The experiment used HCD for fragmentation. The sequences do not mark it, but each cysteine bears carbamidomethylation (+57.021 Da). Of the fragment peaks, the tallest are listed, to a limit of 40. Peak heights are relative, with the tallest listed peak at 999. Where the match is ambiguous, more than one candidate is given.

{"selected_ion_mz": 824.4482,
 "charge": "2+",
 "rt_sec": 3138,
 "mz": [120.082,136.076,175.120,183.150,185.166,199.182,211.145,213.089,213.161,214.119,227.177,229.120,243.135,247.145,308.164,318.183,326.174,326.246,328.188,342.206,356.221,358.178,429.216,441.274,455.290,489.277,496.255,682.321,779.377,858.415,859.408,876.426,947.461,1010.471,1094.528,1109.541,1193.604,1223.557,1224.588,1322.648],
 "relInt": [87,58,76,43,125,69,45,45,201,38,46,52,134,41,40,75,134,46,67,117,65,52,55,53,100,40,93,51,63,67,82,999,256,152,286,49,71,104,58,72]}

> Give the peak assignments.
ion	m/z
y_8	876.426
y_10	1094.528
y_9	947.461
b_2	213.161
IE internal	243.135
a_2	185.166
IEV internal	342.206
b_4	455.290
y_4	496.255
imm F	120.082
y_8-NH3	859.408
y_1	175.120
VFA internal	318.183
y_12	1322.648
y_11	1193.604
LI-CO internal	199.182
y_8-H2O	858.415
LIE internal	356.221
y_7	779.377
imm Y	136.076
EV internal	229.120
y_6	682.321
b_3	326.246
LI internal	227.177
VF internal	247.145
IEVF internal	489.277

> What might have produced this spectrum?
{"VLIEVFAPPGEAYSR": "99%"}

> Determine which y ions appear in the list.
y1, y4, y6, y7, y8, y9, y10, y11 and y12.

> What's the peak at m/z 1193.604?
That's y_11 at m/z 1193.604, in other words the last 11 residues (VFAPPGEAYSR), charge 1+.